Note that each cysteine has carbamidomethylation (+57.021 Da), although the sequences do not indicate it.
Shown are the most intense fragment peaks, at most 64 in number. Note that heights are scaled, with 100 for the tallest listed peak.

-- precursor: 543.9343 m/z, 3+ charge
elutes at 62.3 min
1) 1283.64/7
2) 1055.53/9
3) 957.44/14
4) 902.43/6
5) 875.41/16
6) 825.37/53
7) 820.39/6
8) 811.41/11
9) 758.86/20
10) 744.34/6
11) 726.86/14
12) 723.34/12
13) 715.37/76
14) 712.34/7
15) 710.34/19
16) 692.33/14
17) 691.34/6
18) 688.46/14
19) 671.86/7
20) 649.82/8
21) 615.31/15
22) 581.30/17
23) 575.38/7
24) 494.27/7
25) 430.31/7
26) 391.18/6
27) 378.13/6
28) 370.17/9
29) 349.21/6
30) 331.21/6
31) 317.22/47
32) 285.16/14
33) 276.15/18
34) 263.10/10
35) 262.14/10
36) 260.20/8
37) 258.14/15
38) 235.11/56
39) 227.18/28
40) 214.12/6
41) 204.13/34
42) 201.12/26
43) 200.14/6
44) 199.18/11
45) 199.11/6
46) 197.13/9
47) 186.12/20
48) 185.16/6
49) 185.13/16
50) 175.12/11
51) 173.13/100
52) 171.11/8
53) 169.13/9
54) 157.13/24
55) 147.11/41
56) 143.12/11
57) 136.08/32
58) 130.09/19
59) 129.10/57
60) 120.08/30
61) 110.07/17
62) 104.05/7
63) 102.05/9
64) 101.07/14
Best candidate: IAM[Oxidation]DLLHQGMIDEK (0.99)
Mods: oxidation on M3; Bonds covered: 9 of 13; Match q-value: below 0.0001; Order taken from the database: D4-L6, G9-I11
What each peak is: 147.11 (y(1)), 276.15 (y(2)), 391.18 (y(3)), 692.33 (y(6)), 820.39 (y(7)), 957.44 (y(8)), 649.82 (y(11)^2), 723.34 (y(12)^2), 758.86 (y(13)^2), 185.13 (b(2)), 129.10 (y(1)-H2O), 130.09 (y(1)-NH3), 258.14 (y(2)-H2O), 691.34 (y(12)-CH4SO^2), 726.86 (y(13)-CH4SO^2), 157.13 (a(2)), 101.07 (Q immonium), 102.05 (E immonium), 104.05 (M immonium), 110.07 (H immonium)

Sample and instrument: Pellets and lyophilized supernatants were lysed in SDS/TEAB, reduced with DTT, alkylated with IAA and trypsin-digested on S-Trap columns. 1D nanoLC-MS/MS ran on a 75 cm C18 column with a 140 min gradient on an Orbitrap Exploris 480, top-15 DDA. Digestion protease: trypsin. Instrument: Orbitrap Exploris 480; fragmentation: HCD.